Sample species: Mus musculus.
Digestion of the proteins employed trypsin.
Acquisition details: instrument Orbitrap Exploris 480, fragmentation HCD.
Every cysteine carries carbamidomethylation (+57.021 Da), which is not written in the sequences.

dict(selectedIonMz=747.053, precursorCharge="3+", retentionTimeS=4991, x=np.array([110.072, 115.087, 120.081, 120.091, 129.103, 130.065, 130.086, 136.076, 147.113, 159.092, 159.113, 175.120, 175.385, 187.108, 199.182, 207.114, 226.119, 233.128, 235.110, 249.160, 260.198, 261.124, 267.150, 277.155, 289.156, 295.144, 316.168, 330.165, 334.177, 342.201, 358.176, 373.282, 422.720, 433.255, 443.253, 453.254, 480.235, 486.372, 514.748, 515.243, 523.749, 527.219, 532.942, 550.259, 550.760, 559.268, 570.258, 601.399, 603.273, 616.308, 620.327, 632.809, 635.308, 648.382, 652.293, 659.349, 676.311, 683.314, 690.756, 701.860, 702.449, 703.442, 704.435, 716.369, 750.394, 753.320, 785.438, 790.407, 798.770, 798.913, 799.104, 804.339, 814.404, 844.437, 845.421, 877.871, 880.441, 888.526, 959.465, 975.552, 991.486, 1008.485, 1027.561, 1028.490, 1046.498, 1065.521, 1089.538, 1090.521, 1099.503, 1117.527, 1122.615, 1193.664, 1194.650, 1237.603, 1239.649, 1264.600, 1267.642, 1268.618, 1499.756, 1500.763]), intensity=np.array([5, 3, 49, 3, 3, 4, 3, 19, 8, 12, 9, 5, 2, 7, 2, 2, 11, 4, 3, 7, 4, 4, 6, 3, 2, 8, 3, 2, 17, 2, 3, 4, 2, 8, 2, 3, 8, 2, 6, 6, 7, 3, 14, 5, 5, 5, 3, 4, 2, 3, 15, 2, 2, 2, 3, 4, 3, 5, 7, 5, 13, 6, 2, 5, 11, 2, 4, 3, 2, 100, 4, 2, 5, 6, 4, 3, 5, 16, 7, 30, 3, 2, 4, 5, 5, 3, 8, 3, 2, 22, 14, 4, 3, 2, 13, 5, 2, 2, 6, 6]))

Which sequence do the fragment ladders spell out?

At charge 3+, a precursor m/z of 747.053 gives a neutral mass of 2238.137 Da.

y ions, from the C-terminus, starting at water plus a proton (19.018):
y1 147.113: +128.095 = K
y2 260.198: +113.085 = L/I
y3 373.282: +113.084 = L/I
y4 486.372: +113.090 = L/I
y5 601.399: +115.027 = D
y6 702.449: +101.050 = T
y7 888.526: +186.077 = W
y8 975.552: +87.026 = S
y9 1122.615: +147.063 = F
y10 1193.664: +71.049 = A
From the final y ion to the full peptide (MH+): 1045.48 = a stretch that the mass alone does not identify

b ladder from the N-terminus, baseline proton = 1.007:
b2 277.155: +276.148 = possibly L/I + Y (order not shown)
b3 433.255: +156.100 = R
b5 659.349: +226.094 = possibly E + P (order not shown)
b6 716.369: +57.020 = G
b7 844.437: +128.068 = Q
b8 959.465: +115.028 = D
b9 1046.498: +87.033 = S
b10 1117.527: +71.029 = A
b11 1264.600: +147.073 = F

Reading, N- to C-terminus: [276.148]R[226.094]GQDSAFSWTDLLLK (unresolved stretches are given as masses). Leu and Ile weigh the same, so both are written L.

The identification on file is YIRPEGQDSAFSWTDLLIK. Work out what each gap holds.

- YI: calculated 276.147, observed 276.148
- PE: calculated 226.095, observed 226.094
The whole peptide comes to 2238.132 Da, against 2238.137 measured.

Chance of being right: 99%
Fragment annotation:
* 120.081 = Imm-F
* 129.103 = y(1)-H2O
* 130.086 = y(1)-NH3
* 136.076 = Imm-Y
* 147.113 = y(1)
* 159.092 = Imm-W
* 207.114 = int. FS-CO
* 235.110 = int. FS
* 249.160 = a(2)
* 260.198 = y(2)
* 277.155 = b(2)
* 330.165 = int. TDL
* 342.201 = int. DLL
* 373.282 = y(3)
* 422.720 = b(7)^2
* 433.255 = b(3)
* 443.253 = int. TDLL
* 480.235 = b(8)^2
* 486.372 = y(4)
* 514.748 = b(9)-H2O^2
* 515.243 = b(9)-NH3^2
* 523.749 = b(9)^2
* 550.259 = b(10)-H2O^2
* 550.760 = b(10)-NH3^2
* 559.268 = b(10)^2
* 601.399 = y(5)
* 632.809 = b(11)^2
* 659.349 = b(5)
* 676.311 = b(12)^2
* 702.449 = y(6)
* 716.369 = b(6)
* 844.437 = b(7)
* 888.526 = y(7)
* 959.465 = b(8)
* 975.552 = y(8)
* 1028.490 = b(9)-H2O
* 1046.498 = b(9)
* 1089.538 = a(10)
* 1099.503 = b(10)-H2O
* 1117.527 = b(10)
* 1122.615 = y(9)
* 1193.664 = y(10)
* 1264.600 = b(11)